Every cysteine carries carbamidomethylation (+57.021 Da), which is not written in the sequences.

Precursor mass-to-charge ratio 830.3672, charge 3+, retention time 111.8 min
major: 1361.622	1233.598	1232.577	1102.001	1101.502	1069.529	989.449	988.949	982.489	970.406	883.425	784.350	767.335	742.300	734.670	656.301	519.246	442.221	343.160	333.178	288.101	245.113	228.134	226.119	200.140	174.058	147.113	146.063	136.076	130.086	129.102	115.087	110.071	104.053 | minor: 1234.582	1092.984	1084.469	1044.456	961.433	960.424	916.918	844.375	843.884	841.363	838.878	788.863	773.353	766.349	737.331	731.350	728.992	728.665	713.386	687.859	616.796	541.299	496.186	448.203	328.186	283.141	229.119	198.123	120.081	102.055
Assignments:
y1 +K: 147.113
y3 +GE: 333.178
y4 +D: 448.203
y5 +A: 519.246
y6 +H: 656.301
y7 +Q: 784.350
y8 +V: 883.425
y8++: 442.221
y9 +V: 982.489
y10 +S: 1069.529
y11 +Y: 1232.577
y11++: 616.796
y12 +E: 1361.622
y16++: 916.918
y17++ +S: 960.424
y18++ +G: 988.949
y20++ +PQ: 1101.502
y20+++: 734.670
b1 +[Acetyl]-M: 174.058
b2 +N: 288.101
y1-H2O: 129.102
y1-NH3: 130.086
y7-H2O: 766.349
y7-NH3: 767.335
y15-NH3++: 843.884
y19-NH3++: 1044.456
y20-NH3++: 1092.984
b4-NH3: 496.186
a1: 146.063
internal PQ-CO: 198.123
internal VQ-CO: 200.140
internal PQ: 226.119
internal VQ: 228.134
internal VE: 229.119
internal PQG: 283.141
internal QDV: 343.160
imm. E: 102.055
imm. M: 104.053
imm. H: 110.071
imm. Y: 136.076
y18++ isotope: 989.449
y20++ isotope: 1102.001
Best hit: [Acetyl]-MNPQGSEQDVEYSVVQHADGEK
Match probability: 99%
Modifications: acetylation on the N-terminus
Monoisotopic mass: 2488.0812 Da
Error: -0.6 ppm
Matched intensity: 76%
Bond coverage: 16 of 21

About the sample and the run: Source species: Homo sapiens. The sample: method: Q Exactive, LC-MS/MS. Fragmentation mode: HCD.